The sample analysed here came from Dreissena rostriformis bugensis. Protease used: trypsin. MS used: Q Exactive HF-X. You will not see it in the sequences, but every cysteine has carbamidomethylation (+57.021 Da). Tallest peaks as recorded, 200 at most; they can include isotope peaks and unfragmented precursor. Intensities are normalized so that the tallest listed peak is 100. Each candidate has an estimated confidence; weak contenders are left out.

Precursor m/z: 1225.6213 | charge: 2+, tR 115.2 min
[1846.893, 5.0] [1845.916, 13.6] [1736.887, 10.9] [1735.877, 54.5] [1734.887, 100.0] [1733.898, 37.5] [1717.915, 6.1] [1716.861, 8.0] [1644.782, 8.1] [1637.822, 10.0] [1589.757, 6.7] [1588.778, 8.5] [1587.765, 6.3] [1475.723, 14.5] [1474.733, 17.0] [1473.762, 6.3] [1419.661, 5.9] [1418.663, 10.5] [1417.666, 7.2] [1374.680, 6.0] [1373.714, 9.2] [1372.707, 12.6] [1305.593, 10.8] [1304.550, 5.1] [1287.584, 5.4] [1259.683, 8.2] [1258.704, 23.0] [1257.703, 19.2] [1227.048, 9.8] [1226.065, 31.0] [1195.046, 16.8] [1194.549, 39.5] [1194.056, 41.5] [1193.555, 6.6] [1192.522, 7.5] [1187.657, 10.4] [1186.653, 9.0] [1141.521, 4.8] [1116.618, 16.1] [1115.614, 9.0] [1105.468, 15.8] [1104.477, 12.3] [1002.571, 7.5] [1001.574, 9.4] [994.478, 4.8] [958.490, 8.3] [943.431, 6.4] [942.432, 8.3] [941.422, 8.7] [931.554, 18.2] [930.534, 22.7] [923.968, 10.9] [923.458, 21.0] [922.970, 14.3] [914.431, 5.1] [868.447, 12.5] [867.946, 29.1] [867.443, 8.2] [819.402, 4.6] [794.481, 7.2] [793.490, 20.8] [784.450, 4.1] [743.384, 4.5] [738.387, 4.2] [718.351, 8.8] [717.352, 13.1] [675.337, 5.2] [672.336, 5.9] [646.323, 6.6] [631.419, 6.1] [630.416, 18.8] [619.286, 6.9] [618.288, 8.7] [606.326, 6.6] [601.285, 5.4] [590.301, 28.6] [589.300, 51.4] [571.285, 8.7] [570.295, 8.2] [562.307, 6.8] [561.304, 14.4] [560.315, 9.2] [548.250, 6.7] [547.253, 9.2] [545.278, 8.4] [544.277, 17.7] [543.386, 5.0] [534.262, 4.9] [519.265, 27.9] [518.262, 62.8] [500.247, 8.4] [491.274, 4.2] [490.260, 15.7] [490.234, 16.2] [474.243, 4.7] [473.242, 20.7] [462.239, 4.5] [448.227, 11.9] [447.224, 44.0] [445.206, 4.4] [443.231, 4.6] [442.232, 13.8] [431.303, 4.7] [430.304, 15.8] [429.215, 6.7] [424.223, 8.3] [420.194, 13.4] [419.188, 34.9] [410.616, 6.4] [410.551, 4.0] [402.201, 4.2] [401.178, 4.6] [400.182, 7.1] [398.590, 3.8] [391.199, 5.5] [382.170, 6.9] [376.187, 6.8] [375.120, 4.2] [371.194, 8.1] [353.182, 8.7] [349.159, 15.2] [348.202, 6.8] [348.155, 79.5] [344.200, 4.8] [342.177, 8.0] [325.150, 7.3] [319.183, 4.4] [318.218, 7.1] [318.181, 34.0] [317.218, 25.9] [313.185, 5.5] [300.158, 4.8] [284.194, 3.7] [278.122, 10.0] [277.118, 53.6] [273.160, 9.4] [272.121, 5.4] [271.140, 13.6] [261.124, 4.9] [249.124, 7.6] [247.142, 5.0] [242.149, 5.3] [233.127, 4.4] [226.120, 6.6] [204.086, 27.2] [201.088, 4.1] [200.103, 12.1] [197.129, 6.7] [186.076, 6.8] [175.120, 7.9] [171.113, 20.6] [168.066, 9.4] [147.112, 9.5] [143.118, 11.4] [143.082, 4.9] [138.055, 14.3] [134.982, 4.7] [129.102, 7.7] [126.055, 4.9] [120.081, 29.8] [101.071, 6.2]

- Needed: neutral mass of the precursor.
  Mass (neutral) 2449.228 Da, computed as (m/z − 1.00728) × 2.

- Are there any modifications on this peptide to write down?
  Nope.

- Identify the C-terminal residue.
  That is lysine (K).

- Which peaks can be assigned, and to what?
  y1 +K	147.112
y3 +GL	317.218
y4 +L	430.304
y5 +I	543.386
y6 +S	630.416
y7 +Y	793.490
y8 +H	930.534
y9 +A	1001.574
y10 +N	1115.614
y11 +A	1186.653
y12 +A	1257.703
y13 +D	1372.707
y14 +T	1473.762
y16 +PY	1733.898
y16++	867.443
b2 +AV	171.113
b3 +F	318.181
b4 +E	447.224
b5 +A	518.262
b6 +A	589.300
b7 +Q	717.352
b11	1193.555
y1-H2O	129.102
y16-NH3	1716.861
y17-NH3++	922.970
y18-NH3++	958.490
b4-H2O	429.215
b5-H2O	500.247
b6-H2O	571.285
a2	143.118
a6	561.304
internal AAQ	271.140
internal ILG	284.194
internal FEA	348.155
internal VFE	376.187
internal EAAQ	400.182
immonium Q	101.071
immonium F	120.081
y3 isotope	318.218
b3 isotope	319.183
internal FEA isotope	349.159
b4 isotope	448.227
b5 isotope	519.265
a6 isotope	562.307
b6 isotope	590.301
y6 isotope	631.419
b7 isotope	718.351
y9 isotope	1002.571
y11 isotope	1187.657
y12 isotope	1258.704
y13 isotope	1373.714

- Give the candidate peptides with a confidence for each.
  AVFEAAQPYTDAANAHYSILGLK, firm